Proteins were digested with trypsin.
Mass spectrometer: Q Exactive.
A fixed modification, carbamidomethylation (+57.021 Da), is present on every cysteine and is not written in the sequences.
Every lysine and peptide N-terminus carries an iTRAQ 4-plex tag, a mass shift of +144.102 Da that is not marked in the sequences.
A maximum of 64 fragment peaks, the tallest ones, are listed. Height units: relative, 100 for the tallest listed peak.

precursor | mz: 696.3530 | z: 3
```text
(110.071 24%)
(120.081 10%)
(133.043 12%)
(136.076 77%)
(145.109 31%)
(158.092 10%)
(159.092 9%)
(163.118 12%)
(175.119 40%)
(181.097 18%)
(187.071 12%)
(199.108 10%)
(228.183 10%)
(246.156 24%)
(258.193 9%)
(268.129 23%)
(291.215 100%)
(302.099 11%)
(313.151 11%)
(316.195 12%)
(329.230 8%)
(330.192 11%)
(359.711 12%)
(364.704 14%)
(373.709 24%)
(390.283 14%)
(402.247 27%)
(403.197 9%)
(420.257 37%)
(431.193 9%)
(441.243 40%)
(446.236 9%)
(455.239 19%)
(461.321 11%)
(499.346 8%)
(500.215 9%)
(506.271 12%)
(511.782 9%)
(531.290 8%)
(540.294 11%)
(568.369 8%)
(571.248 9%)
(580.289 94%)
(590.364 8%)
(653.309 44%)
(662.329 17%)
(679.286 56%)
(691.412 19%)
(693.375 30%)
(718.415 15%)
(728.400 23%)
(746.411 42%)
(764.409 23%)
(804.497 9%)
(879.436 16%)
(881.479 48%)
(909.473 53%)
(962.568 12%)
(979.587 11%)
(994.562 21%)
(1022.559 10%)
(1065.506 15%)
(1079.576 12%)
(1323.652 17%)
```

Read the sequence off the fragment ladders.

From precursor m/z 696.3530 and charge 3+, the neutral mass comes to 2086.037 Da.

The y series is read from the C-terminus and starts from water plus a proton (19.018):
y1 291.215: +272.197 = K(+144.10)
y2 420.257: +129.042 = E
y3 580.289: +160.032 = C(+57.02)
y4 693.375: +113.086 = L/I
y5 764.409: +71.034 = A
y6 879.436: +115.027 = perhaps D
y? 1065.506: +186.070 = tentatively W, or A + D, or E + G, order unknown
Remainder from the last y ion to MH+: 1021.54 = a gap, left open

b series, read from the N-terminus, beginning at a proton (1.007):
b? 499.346: +498.339 = a gap, left open
b? 746.411: +247.065 = tentatively C(+57.02) + S, order unknown
b? 909.473: +163.062 = Y
b? 1022.559: +113.086 = L/I
b? 1079.576: +57.017 = G
b? 1323.652: +244.076 = tentatively D + E, or M(+15.99) + P, order unknown

b 1079.576 plus y 879.436 differs from the neutral mass plus two protons by 129.04 = E

Sequence with mass gaps: (498.339 Da)(247.065 Da)YLGE(115.027 Da)ALCEK. Leu and Ile weigh the same, so both are written L.

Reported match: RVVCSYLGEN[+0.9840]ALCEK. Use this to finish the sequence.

[+144.1021]-RVV weighs 498.340, for the gap of 498.339.
C[+57.0215]S weighs 247.063, for the gap of 247.065.
N[+0.9840] weighs 115.027, for the gap of 115.027.
Total: 2086.043 Da calculated, 2086.037 Da from the precursor.

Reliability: firm, 99%
Marked peaks:
133.043 immonium C(cam)
136.076 immonium Y
145.109 cleaved tag
187.071 internal GE
291.215 y1
302.099 internal GEN[+0.9840]
330.192 b4^2
364.704 b5-H2O^2
373.709 b5^2
402.247 y2-H2O
420.257 y2
446.236 b6-H2O^2
455.239 b6^2
499.346 b3
511.782 b7^2
531.290 b8-H2O^2
540.294 b8^2
580.289 y3
662.329 b10^2
693.375 y4
718.415 a5
728.400 b5-H2O
746.411 b5
764.409 y5
879.436 y6
881.479 a6
909.473 b6
994.562 a7
1022.559 b7
1065.506 y8
1079.576 b8
1323.652 b10